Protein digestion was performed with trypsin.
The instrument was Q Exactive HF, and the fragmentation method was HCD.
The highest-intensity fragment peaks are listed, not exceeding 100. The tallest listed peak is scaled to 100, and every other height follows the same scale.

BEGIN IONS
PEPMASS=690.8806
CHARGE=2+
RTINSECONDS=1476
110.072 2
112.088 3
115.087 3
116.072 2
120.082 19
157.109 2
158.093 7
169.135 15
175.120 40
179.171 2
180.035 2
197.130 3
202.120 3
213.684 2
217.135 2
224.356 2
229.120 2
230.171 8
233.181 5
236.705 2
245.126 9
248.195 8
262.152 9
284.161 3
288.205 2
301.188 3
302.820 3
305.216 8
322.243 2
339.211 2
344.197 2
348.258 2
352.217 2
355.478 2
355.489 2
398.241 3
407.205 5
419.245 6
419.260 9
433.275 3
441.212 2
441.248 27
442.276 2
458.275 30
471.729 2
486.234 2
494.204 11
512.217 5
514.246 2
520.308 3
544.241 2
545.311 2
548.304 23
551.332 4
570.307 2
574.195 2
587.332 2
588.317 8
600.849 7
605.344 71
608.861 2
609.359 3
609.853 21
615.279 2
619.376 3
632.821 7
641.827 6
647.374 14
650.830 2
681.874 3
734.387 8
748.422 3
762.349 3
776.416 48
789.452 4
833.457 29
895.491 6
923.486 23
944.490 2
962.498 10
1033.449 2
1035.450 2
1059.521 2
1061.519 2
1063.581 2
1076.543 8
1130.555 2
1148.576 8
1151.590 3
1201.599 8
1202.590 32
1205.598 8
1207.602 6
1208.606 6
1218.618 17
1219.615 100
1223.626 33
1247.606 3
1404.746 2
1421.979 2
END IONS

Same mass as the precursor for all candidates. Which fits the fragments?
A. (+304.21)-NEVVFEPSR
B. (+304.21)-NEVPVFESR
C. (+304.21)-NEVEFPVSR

C
The b and y ions that match come to 8 for A, 8 for B and 12 for C.

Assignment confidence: 0.99
Peak annotations: 605.34 = y5; 776.42 = b4; 175.12 = y1; 458.28 = y4; 833.46 = y7; 441.25 = y4-NH3; 548.30 = b2; 923.49 = b5; 120.08 = imm. F; 169.14 = internal PV-CO; 647.37 = b3; 962.50 = y8; 419.26 = b1; 245.13 = y2-NH3; 262.15 = y2; 734.39 = y6; 588.32 = y5-NH3; 305.22 = intact tag; 158.09 = y1-NH3; 895.49 = a5; 520.31 = a2; 112.09 = imm. R-NH3; 748.42 = a4; 681.87 = prec-H2O 2+; 197.13 = internal PV; 619.38 = a3; 284.16 = internal PVS; 157.11 = y1-H2O; 344.20 = y3-NH3; 587.33 = y5-H2O; 944.49 = y8-H2O; 229.12 = internal EV